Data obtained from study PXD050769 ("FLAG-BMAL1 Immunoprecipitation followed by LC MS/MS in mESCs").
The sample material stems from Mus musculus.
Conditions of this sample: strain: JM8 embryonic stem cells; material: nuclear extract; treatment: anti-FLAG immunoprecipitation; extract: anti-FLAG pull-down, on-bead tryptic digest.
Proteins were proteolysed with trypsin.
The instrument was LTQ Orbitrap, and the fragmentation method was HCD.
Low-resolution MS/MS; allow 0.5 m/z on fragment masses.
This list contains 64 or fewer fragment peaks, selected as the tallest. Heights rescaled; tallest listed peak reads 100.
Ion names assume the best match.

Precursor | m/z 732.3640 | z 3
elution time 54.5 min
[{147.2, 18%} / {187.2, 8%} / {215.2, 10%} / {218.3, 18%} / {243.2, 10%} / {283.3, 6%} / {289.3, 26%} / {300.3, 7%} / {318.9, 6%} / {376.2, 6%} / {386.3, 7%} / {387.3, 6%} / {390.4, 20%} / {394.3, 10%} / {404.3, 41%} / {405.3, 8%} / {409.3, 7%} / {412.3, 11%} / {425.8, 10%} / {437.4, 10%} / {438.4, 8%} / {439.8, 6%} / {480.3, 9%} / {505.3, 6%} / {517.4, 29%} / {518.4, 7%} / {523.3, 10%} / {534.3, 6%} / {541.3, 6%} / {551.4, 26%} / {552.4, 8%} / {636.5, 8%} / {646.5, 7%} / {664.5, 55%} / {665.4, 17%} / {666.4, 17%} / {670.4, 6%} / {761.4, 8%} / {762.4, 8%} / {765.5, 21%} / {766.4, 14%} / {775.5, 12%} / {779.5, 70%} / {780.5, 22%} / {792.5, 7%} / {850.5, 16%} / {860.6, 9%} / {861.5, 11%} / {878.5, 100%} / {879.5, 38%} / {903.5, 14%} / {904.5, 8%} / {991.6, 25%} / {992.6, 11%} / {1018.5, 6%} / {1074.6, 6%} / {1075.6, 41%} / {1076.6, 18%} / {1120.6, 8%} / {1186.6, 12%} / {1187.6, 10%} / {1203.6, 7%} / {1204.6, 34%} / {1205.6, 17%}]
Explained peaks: 147.2 = y1; 218.3 = y2; 665.4 = y6; 300.3 = b3; 437.4 = b4; 551.4 = b5; 664.5 = b6; 775.5 = y7-H2O; 534.3 = b5-NH3; 646.5 = b6-H2O; 761.4 = b7-NH3; 860.6 = b8-NH3; 409.3 = a4; 523.3 = a5; 636.5 = a6; 552.4 = b5 13C
Candidates: {"LGEHNINVLEGN(-nh3)EQFVNSAK": "45%", "LGEHNIN(-nh3)VLEGNEQFVNSAK": "20%"}
The site of the modification is ambiguous.
Precursor neutral mass: 2194.070 Da